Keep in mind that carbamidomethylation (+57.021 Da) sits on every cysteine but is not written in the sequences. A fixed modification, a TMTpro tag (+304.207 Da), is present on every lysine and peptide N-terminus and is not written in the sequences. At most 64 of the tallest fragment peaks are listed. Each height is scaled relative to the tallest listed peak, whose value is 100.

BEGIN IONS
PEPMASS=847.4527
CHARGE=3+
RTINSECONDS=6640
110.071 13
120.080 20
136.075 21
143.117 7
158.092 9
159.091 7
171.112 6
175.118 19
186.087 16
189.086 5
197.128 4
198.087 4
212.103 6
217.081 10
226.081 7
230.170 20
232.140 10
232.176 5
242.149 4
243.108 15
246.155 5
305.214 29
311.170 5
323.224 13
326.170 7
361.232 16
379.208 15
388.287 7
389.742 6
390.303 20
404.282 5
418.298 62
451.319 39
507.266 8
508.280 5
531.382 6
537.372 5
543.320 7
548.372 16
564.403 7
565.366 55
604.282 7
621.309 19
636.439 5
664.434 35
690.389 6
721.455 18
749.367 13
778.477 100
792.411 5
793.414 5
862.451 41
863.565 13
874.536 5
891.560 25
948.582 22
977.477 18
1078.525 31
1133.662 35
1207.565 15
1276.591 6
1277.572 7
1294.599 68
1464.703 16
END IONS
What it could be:
  LFVGGLGQGISETDLQNQFGR, probability 99%
Chemical formula: C106[13C]7H179N29[15N]2O35
Matched intensity: 76%
Precursor neutral mass: 2539.336 Da
Fragment matches: 120.080 -> F immonium, 143.117 -> int GL-CO, 158.092 -> y1-NH3, 171.112 -> int GL, 175.118 -> y1, 186.087 -> int GQ, 189.086 -> int SE-CO, 217.081 -> int SE, 232.140 -> y2, 242.149 -> int LQ, 243.108 -> int QN, 305.214 -> intact tag, 379.208 -> y3, 390.303 -> a1, 418.298 -> b1, 507.266 -> y4, 537.372 -> a2, 565.366 -> b2, 604.282 -> y10^2, 621.309 -> y5, 636.439 -> a3, 664.434 -> b3, 721.455 -> b4, 749.367 -> y6, 778.477 -> b5, 862.451 -> y7, 863.565 -> a6, 891.560 -> b6, 948.582 -> b7, 977.477 -> y8, 1078.525 -> y9, 1133.662 -> b9, 1207.565 -> y10, 1276.591 -> y11-H2O, 1277.572 -> y11-NH3, 1294.599 -> y11, 1464.703 -> y13

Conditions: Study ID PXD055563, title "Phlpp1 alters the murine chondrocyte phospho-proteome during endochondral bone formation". Organism: Mus musculus. Sample conditions: material: chondrocytes; extract: total protein (unenriched); fraction: 02. Proteolysis: trypsin. The measurements were made on Orbitrap Fusion Lumos.